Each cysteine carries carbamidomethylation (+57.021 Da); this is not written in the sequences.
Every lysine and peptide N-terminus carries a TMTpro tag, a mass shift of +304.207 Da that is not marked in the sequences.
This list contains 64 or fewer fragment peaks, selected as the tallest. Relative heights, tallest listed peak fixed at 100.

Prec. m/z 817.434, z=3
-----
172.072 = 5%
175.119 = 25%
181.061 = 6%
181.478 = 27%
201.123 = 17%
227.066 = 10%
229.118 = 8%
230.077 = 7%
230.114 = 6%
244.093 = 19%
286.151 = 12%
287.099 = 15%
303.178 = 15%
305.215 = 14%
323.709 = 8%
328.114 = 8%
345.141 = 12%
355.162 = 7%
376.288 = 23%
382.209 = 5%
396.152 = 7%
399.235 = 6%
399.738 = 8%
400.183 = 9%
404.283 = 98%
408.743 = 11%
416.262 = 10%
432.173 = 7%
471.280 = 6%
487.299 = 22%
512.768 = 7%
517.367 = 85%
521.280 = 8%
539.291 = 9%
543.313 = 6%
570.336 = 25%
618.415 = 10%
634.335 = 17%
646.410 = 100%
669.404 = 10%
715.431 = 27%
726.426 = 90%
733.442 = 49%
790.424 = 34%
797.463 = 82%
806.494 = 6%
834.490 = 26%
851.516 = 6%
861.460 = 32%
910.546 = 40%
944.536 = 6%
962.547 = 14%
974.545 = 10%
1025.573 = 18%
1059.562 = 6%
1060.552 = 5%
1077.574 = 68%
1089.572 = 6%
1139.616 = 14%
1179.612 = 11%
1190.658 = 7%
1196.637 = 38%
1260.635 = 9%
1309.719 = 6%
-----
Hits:
1) VIESTQDLGNDLAGVM(+15.99)ALQR: 99%
Modifications: oxidation on M16; Formula: C97[13C]7H177N27[15N]2O36S; Order not fixed by the main ion series: G9-N10, G14-V15
Ions assigned:
mz,ion
172.072,int. GN
175.119,y1
201.123,int. DL-CO
229.118,int. DL
230.077,int. ND
230.114,int. TQ
244.093,int. QD
286.151,y2-NH3
287.099,int. GND
303.178,y2
305.215,cleaved tag
345.141,int. TQD
376.288,a1
399.235,y3-NH3
400.183,int. DLGN
404.283,b1
416.262,y3
432.173,int. STQD
487.299,y4
517.367,b2
570.336,y5-CH4SO
618.415,a3
634.335,y5
646.410,b3
669.404,y6-CH4SO
715.431,b4-H2O
726.426,y7-CH4SO
733.442,b4
790.424,y7
797.463,y8-CH4SO
806.494,a5
834.490,b5
861.460,y8
910.546,y9-CH4SO
944.536,b6-H2O
962.547,b6
974.545,y9
1025.573,y10-CH4SO
1059.562,b7-H2O
1060.552,b7-NH3
1077.574,b7
1089.572,y10
1139.616,y11-CH4SO
1190.658,b8
1196.637,y12-CH4SO
1260.635,y12
1309.719,y13-CH4SO

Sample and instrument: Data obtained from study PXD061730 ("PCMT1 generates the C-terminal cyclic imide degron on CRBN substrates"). The study covers Homo sapiens and Mus musculus. Proteins were cut into peptides with trypsin. MS/MS on Orbitrap Eclipse, fragmentation by HCD.